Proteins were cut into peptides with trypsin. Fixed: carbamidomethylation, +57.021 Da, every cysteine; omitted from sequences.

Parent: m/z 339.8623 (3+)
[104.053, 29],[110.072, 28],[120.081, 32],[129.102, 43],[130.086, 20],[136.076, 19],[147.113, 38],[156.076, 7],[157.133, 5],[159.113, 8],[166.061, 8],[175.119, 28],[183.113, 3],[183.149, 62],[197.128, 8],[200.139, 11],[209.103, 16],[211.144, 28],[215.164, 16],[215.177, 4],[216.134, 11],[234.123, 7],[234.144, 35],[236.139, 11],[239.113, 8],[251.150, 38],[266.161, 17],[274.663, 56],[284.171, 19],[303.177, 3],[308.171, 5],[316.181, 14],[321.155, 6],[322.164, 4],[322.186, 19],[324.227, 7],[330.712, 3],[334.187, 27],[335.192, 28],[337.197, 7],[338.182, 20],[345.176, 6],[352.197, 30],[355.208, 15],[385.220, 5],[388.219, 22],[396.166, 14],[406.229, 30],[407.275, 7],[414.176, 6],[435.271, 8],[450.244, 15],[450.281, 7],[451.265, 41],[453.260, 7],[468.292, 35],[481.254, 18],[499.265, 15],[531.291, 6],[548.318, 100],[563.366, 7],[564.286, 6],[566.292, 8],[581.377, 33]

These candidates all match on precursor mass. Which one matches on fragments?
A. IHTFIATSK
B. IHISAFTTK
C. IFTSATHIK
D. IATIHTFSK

Option A, IHTFIATSK.

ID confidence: near certain
Ion assignments: y1-H2O at 129.10; y1 at 147.11; b2 at 251.15; y2 at 234.14; imm F at 120.08; y4 at 406.23; b3 at 352.20; imm H at 110.07; y3 at 335.19; p-NH3+++ at 334.19; y4-H2O at 388.22; y1-NH3 at 130.09; b4-H2O at 481.25; b4 at 499.27; y2-H2O at 216.13